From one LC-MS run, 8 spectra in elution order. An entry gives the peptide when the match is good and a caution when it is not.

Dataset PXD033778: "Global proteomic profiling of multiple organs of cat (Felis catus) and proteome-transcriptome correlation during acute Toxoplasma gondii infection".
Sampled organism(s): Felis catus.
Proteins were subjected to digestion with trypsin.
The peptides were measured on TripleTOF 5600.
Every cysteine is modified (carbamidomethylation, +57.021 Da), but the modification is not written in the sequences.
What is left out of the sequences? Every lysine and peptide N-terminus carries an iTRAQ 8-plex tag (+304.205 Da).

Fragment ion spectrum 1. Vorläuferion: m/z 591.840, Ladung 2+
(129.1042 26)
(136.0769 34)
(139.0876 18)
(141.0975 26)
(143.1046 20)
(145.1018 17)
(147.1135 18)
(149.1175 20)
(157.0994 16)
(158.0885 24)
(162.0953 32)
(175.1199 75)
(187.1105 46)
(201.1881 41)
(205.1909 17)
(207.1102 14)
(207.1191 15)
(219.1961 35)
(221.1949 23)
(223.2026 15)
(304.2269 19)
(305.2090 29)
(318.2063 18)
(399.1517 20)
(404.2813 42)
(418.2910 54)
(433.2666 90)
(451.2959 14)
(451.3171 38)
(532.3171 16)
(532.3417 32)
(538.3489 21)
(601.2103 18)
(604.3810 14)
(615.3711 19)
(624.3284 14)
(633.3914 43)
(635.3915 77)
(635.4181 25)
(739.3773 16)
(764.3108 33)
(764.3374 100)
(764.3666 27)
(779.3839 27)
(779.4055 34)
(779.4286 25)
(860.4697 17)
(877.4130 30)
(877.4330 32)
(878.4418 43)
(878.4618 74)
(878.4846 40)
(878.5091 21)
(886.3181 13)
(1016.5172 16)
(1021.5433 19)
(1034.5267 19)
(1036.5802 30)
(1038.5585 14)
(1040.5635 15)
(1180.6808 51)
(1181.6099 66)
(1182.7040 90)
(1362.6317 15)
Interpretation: not identified

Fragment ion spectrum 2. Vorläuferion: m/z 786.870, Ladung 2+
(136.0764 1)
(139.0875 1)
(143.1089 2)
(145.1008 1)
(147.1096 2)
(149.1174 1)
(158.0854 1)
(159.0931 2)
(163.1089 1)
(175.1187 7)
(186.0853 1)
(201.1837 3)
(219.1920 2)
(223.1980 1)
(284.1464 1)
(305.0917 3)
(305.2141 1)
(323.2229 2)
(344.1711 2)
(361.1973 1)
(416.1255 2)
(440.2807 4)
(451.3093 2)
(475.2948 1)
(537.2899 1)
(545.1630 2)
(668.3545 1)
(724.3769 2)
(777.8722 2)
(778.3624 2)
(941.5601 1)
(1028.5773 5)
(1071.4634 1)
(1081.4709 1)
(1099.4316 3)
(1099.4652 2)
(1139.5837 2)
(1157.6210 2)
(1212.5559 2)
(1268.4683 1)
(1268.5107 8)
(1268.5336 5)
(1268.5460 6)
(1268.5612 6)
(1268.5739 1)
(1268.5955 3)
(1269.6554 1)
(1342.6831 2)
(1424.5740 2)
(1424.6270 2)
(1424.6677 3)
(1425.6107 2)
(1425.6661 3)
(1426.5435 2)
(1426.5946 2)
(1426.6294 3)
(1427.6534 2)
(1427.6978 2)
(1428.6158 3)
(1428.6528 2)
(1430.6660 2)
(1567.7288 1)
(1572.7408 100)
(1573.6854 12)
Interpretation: none found

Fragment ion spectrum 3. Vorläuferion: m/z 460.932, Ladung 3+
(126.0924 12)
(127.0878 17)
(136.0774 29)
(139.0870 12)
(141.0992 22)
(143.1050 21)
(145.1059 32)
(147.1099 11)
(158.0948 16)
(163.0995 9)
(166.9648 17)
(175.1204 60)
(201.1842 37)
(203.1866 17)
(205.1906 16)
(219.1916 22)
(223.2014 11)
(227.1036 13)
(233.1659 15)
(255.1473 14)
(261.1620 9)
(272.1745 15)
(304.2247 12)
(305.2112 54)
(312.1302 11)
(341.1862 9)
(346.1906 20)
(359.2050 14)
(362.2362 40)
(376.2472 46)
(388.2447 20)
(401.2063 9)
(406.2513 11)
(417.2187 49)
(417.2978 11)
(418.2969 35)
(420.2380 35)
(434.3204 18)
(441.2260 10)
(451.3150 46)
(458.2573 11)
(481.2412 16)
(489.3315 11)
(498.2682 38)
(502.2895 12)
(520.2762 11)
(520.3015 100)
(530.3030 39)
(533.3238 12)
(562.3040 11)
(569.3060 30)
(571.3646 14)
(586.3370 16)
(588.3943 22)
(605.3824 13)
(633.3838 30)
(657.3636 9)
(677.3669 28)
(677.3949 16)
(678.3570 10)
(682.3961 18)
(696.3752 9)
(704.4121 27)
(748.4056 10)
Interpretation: TNLAFLAGNR, strong, 85%
Molecular formula: C54[13C]7H101N18[15N]O17 | Calculated mass: 1379.7828 Da | From protein: Prostaglandin E synthase 3 like (GFM2, A0ABI7WPD0) | Stretches of unproven order: T1-N2, A7-N9
Assigned peaks: 520.3015 is b2; 175.1204 is y1; 305.2112 is cleaved tag; 417.2187 is y4; 530.3030 is y5; 633.3838 is b3; 677.3669 is y6; 704.4121 is b4; 158.0948 is y1-NH3; 605.3824 is a3; 502.2895 is b2-H2O; 748.4056 is y7

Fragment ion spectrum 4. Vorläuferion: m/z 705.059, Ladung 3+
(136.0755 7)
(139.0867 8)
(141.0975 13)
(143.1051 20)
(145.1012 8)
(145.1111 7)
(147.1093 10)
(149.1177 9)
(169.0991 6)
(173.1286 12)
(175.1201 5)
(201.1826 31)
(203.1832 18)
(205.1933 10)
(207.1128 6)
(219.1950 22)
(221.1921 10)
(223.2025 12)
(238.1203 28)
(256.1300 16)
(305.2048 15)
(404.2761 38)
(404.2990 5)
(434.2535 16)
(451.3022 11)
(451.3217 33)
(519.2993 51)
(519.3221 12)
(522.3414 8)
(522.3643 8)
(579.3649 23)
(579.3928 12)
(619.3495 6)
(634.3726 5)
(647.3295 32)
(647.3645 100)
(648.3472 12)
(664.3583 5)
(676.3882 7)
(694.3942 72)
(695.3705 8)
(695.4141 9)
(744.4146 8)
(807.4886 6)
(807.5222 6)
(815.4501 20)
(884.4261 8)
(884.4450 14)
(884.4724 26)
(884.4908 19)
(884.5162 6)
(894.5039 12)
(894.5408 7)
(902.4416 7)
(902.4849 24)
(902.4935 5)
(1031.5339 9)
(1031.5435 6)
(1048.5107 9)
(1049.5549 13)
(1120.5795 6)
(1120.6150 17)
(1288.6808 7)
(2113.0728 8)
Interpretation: not identified

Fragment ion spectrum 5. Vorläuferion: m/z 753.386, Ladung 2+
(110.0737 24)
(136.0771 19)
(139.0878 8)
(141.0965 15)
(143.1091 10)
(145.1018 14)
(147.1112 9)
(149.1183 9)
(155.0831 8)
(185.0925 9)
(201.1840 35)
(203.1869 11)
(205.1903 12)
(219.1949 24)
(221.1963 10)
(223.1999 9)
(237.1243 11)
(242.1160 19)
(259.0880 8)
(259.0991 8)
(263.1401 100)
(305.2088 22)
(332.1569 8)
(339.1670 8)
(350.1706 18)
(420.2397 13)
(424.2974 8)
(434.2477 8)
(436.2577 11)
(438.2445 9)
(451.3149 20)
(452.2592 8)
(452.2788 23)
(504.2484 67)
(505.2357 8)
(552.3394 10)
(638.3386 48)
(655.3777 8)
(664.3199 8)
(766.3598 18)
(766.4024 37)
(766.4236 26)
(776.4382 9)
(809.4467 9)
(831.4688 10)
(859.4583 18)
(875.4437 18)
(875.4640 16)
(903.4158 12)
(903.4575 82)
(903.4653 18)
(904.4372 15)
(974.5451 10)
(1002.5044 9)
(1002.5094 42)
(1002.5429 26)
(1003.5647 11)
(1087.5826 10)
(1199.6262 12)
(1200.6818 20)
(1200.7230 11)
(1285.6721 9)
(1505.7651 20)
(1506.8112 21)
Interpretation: unknown

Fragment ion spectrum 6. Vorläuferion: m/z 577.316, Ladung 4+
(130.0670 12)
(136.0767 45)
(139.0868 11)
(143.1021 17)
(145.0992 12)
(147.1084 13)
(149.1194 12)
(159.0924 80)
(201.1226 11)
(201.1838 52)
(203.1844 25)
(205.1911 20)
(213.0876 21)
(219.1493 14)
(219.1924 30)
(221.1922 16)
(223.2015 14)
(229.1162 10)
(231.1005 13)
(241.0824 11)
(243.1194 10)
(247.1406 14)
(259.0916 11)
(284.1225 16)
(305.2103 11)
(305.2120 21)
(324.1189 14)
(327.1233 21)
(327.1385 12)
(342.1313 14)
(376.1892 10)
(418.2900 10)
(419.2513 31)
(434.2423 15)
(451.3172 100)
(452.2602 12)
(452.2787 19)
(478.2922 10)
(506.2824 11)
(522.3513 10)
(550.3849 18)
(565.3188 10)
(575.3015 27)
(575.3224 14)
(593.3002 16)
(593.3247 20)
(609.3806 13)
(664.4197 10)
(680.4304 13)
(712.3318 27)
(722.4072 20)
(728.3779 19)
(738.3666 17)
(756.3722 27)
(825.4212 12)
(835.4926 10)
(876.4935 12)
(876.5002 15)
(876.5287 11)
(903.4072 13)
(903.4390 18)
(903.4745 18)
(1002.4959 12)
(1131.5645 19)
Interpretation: NSSYFVEWIPNNVK selected as M+1, strong, 90%
Molecular formula: C93[13C]14H161N25[15N]2O29 | Calculated mass: 2304.2364 Da | Stretches of unproven order: W8-N11
Assigned peaks: 451.3172 is y1; 159.0924 is imm(W); 136.0767 is imm(Y); 419.2513 is b1; 575.3015 is b3-H2O; 756.3722 is b4; 593.3247 is b3; 728.3779 is a4; 1131.5645 is b7; 903.4390 is b5; 550.3849 is y2; 738.3666 is b4-H2O; 1002.4959 is b6; 305.2103 is cleaved tag; 506.2824 is b2; 478.2922 is a2; 565.3188 is a3; 664.4197 is y3

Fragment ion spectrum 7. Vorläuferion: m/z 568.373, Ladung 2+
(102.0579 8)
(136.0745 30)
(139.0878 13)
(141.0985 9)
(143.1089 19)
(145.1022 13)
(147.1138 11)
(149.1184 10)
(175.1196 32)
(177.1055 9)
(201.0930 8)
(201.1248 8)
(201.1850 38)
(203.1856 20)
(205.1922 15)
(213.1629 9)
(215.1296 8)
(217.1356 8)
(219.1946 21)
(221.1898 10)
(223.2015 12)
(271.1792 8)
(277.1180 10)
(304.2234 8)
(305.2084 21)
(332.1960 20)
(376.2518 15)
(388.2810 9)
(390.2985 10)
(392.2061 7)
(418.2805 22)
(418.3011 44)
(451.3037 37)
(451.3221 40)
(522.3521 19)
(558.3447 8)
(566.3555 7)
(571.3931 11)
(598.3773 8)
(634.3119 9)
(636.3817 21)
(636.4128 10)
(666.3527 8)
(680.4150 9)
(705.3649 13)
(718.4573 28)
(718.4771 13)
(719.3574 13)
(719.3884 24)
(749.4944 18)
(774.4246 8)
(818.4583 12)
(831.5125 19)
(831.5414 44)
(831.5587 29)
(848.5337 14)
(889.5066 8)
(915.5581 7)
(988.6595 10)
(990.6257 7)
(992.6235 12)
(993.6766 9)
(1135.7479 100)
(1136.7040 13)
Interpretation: LFALVLR, moderate, 80%
Assigned peaks: 418.3011 is b1; 175.1196 is y1; 718.4573 is y6; 749.4944 is b4; 571.3931 is y5; 390.2985 is a1; 636.4128 is b3; 271.1792 is y2-NH3

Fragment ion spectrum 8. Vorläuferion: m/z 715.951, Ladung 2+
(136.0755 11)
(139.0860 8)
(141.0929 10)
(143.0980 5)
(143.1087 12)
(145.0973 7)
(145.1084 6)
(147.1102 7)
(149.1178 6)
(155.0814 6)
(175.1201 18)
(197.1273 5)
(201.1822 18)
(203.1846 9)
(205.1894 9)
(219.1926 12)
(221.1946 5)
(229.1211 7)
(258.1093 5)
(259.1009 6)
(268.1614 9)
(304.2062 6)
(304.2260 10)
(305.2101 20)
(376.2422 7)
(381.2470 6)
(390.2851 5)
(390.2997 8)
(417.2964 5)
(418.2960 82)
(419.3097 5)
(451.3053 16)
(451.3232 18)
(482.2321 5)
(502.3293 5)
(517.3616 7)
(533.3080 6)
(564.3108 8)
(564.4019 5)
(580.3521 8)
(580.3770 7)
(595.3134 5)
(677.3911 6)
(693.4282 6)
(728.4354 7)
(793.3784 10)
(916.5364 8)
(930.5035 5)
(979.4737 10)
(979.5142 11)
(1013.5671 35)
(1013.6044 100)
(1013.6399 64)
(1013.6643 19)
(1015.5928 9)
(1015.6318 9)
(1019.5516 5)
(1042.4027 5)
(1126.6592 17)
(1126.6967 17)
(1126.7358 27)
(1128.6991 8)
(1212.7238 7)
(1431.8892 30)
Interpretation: none found